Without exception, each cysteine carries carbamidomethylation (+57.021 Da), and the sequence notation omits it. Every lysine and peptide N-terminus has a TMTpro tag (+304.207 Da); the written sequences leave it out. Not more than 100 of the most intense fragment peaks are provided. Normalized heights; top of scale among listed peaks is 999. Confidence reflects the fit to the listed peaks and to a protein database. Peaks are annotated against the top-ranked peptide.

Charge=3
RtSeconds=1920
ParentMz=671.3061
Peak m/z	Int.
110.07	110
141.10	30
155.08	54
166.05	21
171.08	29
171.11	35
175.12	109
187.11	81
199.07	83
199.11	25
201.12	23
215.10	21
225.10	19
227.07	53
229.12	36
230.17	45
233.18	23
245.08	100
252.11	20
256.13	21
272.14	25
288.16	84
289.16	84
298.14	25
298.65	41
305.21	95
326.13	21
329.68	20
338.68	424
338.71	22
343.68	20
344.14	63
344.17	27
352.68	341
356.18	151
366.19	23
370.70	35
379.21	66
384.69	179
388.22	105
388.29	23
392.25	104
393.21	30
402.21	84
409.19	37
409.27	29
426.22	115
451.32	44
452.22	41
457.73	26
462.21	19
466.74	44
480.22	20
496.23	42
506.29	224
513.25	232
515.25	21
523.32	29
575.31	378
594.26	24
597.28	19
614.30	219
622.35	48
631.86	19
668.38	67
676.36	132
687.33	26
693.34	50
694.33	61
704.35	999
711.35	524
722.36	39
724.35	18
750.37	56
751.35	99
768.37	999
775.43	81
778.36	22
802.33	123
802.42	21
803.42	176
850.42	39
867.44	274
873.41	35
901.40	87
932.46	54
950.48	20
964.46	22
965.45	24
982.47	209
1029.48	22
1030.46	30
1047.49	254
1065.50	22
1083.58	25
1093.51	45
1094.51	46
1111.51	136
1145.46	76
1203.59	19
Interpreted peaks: 175.12 y1, 289.16 y2, 426.22 y3, 513.25 y4, 614.30 y5, 711.35 y6, 356.18 y6++, 768.37 y7, 384.69 y7++, 867.44 y8, 982.47 y9, 1111.51 y10, 392.25 b1, 506.29 b2, 802.33 b4, 901.40 b5, 1145.46 b7, 272.14 y2-NH3, 409.19 y3-NH3, 496.23 y4-NH3, 597.28 y5-NH3, 298.65 y5-H2O++, 693.34 y6-H2O, 694.33 y6-NH3, 750.37 y7-H2O, 751.35 y7-NH3, 850.42 y8-NH3, 964.46 y9-H2O, 965.45 y9-NH3, 1093.51 y10-H2O, 575.31 b3-H3PO4, 704.35 b4-H3PO4, 803.42 b5-H3PO4, 932.46 b6-H3PO4, 1047.49 b7-H3PO4, 873.41 a5, 155.08 internal GP, 171.11 internal PT-CO, 187.11 internal DV-CO, 199.11 internal PT, 201.12 internal EV-CO, 215.10 internal DV, 225.10 internal SH, 227.07 internal ED-H2O, 229.12 internal EV, 245.08 internal ED, 252.11 internal HN, 256.13 internal GPT, 326.13 internal VED-H2O, 344.14 internal VED, 110.07 imm. H, 305.21 whole tag, 1094.51 y10-H2O iso1
Call: SNS(ph)EVEDVGPTSHNR
Match confidence: very strong
Modified residues: phosphorylation on S3
Formula: C72[13C]7H128N23[15N]2O34P
Precursor error: -0.2 ppm
Matched intensity: 74%
Protein match: Probable ATP-dependent RNA helicase DDX10 (DDX10, Q13206)

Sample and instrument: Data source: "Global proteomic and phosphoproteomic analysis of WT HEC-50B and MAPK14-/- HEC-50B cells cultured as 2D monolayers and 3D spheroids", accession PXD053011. The sample under study is from Homo sapiens. Conditions of this sample: strain: HEC-50B; material: cells; time: 12 days culture; extract: phosphopeptides (Fe-NTA enrichment); mixed conditions: wild type and MAPK14 knockout, 2D monolayer and 3D spheroid; fraction: 2. enzyme=trypsin. Acquired on Orbitrap Exploris 480 with HCD.